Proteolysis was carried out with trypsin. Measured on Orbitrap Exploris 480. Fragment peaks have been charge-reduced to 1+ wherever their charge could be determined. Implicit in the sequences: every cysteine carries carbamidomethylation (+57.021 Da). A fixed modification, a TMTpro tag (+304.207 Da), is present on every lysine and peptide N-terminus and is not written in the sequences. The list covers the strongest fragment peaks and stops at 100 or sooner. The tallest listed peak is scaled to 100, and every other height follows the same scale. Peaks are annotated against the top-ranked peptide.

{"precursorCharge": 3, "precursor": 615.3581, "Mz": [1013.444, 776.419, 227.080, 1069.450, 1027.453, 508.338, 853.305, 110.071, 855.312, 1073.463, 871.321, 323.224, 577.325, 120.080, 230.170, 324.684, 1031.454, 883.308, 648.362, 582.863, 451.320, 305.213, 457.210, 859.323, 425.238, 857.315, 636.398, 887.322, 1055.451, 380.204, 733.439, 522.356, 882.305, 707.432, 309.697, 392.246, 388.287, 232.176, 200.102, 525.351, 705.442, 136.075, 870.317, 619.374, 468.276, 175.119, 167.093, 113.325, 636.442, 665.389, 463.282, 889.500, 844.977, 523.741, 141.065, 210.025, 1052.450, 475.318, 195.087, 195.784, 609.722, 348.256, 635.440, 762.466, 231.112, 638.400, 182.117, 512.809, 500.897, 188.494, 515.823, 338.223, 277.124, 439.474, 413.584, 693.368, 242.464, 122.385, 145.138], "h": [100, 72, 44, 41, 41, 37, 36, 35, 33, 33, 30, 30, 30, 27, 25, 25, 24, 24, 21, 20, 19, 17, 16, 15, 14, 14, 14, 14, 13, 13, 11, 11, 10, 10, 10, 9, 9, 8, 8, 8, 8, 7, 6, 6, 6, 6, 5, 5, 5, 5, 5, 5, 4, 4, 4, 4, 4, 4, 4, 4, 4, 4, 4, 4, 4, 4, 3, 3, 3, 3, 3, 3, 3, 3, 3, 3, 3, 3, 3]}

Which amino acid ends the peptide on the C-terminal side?
K = lysine.

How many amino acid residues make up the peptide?
It contains 12 residues.

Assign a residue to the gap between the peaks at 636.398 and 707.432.
Taking the difference yields 71.034, in agreement with alanine (A), residue mass 71.037.

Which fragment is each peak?
451.320 y1 +K | 508.338 y2 +G | 636.398 y3 +Q | 707.432 y4 +A | 392.246 b1 +S | 463.282 b2 +A | 577.325 b3 +N | 648.362 b4 +A | 776.419 b5 +Q | 889.500 b6 +I | 619.374 y3-NH3 | 120.080 Imm-F | 305.213 whole tag

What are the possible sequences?
SANAQIFTAQGK
Posterior probability: 0.99

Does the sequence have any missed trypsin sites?
It has none.